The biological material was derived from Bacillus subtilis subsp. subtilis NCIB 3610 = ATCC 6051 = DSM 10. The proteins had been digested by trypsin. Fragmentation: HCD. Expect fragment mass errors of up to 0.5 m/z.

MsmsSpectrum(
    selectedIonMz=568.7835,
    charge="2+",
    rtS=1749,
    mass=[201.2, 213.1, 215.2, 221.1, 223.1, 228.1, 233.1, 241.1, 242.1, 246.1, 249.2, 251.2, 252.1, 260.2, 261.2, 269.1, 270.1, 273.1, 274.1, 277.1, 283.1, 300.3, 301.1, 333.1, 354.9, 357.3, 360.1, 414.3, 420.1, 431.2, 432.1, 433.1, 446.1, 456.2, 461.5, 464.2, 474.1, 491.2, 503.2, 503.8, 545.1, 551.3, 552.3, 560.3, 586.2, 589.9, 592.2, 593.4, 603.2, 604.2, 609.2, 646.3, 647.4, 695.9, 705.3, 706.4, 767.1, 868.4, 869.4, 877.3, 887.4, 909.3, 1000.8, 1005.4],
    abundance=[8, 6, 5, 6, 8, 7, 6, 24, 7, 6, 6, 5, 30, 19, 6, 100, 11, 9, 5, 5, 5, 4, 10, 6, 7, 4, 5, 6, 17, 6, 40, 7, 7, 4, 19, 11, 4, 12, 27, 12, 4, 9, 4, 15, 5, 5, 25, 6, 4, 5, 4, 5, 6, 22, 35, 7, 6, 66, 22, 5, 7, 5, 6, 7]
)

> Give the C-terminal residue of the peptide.
It is lysine (K).

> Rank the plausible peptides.
MHYITAC(+57.02)LK, probability 0.99

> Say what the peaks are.
260.2,y(2)
420.1,y(3)
491.2,y(4)
246.1,y(4)^2+
592.2,y(5)
705.3,y(6)
868.4,y(7)
1005.4,y(8)
503.2,y(8)^2+
269.1,b(2)
432.1,b(3)
273.1,b(4)^2+
646.3,b(5)
877.3,b(7)
474.1,y(4)-NH3
251.2,b(2)-H2O
252.1,b(2)-NH3
241.1,a(2)
433.1,b(3) M+1
593.4,y(5) M+1
706.4,y(6) M+1
869.4,y(7) M+1